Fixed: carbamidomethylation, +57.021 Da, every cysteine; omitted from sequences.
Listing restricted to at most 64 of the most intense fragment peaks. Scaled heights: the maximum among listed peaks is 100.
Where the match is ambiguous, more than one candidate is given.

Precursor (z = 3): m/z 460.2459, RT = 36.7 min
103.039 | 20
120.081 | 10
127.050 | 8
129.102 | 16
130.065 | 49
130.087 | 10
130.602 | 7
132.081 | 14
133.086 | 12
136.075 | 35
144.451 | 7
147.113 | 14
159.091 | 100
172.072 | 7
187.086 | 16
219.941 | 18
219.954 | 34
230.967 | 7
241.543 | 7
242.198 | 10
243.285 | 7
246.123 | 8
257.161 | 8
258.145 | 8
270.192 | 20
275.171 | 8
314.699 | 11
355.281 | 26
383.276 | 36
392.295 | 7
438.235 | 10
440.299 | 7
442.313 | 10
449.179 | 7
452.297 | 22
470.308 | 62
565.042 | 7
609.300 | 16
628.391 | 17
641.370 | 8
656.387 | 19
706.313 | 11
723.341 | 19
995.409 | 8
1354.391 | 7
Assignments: 147.113 y1 +K; 275.171 y2 +Q; 438.235 y3 +Y; 609.300 y5 +GN; 723.341 y6 +N; 270.192 b2 +RL; 383.276 b3 +I; 470.308 b4 +S; 656.387 b5 +W; 129.102 y1-H2O; 130.087 y1-NH3; 257.161 y2-H2O; 258.145 y2-NH3; 706.313 y6-NH3; 452.297 b4-H2O; 242.198 a2; 355.281 a3; 442.313 a4; 628.391 a5; 172.072 int(NG); 449.179 int(NGNY); 136.075 Y immonium; 159.091 W immonium
Leading candidate: RLISWNGNYQK
Estimated confidence: 99%
Modified residues: none; Monoisotopic mass: 1377.7153 Da; Share of listed intensity explained: 64%; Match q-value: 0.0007

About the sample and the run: Species of origin: Mus musculus. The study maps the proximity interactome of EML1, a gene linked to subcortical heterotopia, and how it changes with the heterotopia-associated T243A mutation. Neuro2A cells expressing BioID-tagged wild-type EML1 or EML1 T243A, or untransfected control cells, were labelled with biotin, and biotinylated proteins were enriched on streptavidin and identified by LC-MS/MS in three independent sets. Conditions of this sample: strain: Neuro2A; material: cells; genotype: BioID-EML1 T243A mutant; treatment: biotin; dose: 0.05 mM; extract: streptavidin pull-down of biotinylated proteins. Digestion was done with trypsin. Instrument and fragmentation method: Q Exactive, HCD.